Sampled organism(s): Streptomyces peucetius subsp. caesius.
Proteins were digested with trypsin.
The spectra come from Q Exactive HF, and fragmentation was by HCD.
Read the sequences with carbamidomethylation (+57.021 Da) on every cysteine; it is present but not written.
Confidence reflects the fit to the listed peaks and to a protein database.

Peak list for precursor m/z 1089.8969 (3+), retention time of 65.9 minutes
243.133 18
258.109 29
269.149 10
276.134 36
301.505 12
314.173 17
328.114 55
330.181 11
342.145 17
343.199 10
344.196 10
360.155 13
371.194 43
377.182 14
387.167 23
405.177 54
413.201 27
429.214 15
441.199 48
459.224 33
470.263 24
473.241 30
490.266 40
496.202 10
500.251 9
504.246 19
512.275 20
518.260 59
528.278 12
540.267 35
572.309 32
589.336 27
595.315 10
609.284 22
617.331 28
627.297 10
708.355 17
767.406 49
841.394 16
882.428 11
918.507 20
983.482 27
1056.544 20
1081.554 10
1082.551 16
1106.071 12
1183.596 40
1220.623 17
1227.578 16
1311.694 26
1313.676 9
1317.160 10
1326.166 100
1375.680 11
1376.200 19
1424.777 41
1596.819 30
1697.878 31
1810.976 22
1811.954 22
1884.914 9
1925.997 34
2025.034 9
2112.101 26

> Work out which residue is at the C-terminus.
Residue: arginine (R).

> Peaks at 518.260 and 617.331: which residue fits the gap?
The peaks are 99.071 apart, matching valine (V) with residue mass 99.068.

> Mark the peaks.
595.315 = y5, 767.406 = y7 +TA, 882.428 = y8 +D, 983.482 = y9 +T, 1082.551 = y10 +V, 1183.596 = y11 +T, 1311.694 = y12 +K, 1424.777 = y13 +I, 1596.819 = y15 +GD, 1697.878 = y16 +T, 1810.976 = y17 +L, 1925.997 = y18 +D, 2025.034 = y19 +V, 2112.101 = y20 +S, 1056.544 = y20++, 1106.071 = y21++ +V, 1326.166 = y25++, 276.134 = b3 +FGA, 405.177 = b4 +E, 518.260 = b5 +L, 617.331 = b6 +V, 1317.160 = y25-H2O++, 387.167 = b4-H2O, 500.251 = b5-H2O, 377.182 = a4, 490.266 = a5, 589.336 = a6, 243.133 = internal EL, 258.109 = internal GAE, 314.173 = internal AEL, 328.114 = internal PDD, 371.194 = internal GAEL, 441.199 = internal PDDI, 540.267 = internal PDDIV, 627.297 = internal PDDIVS

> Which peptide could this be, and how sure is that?
FGAELVPDDIVSVDLTGDIKTVTDTAGTVYR, probability 0.99

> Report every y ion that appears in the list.
y5, y7, y8, y9, y10, y11, y12, y13, y15, y16, y17, y18, y19, y20, y21 and y25.